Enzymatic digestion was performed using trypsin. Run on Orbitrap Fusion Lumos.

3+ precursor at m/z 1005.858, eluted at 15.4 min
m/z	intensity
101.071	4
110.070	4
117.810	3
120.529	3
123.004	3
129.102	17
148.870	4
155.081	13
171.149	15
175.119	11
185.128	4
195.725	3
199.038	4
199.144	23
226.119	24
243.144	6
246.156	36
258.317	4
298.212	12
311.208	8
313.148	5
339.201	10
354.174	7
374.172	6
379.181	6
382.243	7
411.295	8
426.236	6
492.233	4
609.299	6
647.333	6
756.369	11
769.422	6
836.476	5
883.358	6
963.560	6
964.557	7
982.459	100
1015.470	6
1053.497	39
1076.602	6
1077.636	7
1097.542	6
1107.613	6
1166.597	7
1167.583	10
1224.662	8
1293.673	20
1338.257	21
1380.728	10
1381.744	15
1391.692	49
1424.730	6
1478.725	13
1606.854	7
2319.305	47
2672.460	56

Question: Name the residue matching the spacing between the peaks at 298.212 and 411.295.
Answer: For a gap of 113.083, the match is leucine or isoleucine (L/I), with residue mass 113.084.

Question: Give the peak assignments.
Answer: 982.46 is y8 | 1391.69 is y13 | 1053.50 is y9 | 246.16 is y2 | 226.12 is internal-PGA | 199.14 is b2 | 1293.67 is b12-18 | 171.15 is a2 | 155.08 is internal-PG | 1478.73 is y14 | 298.21 is b3 | 175.12 is y1 | 756.37 is y6 | 339.20 is internal-PGAL | 411.30 is b4 | 1606.85 is b15-18 | 609.30 is y5 | 647.33 is b12-18^2 | 769.42 is b14^2 | 374.17 is internal-PEF | 313.15 is internal-SPGA | 185.13 is internal-AL | 101.07 is immonium Q | 110.07 is immonium H

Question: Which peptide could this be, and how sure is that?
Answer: VVVLSTVHTC[Carbamidomethyl]QSLLSPGALAPEFFTDAR, confident

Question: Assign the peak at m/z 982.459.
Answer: The peak at m/z 982.459 comes from y8, that is, the last 8 residues (PEFFTDAR), charge 1+.

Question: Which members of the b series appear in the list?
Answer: b2, b3, b4 and b14.

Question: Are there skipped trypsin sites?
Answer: Missed sites: 0.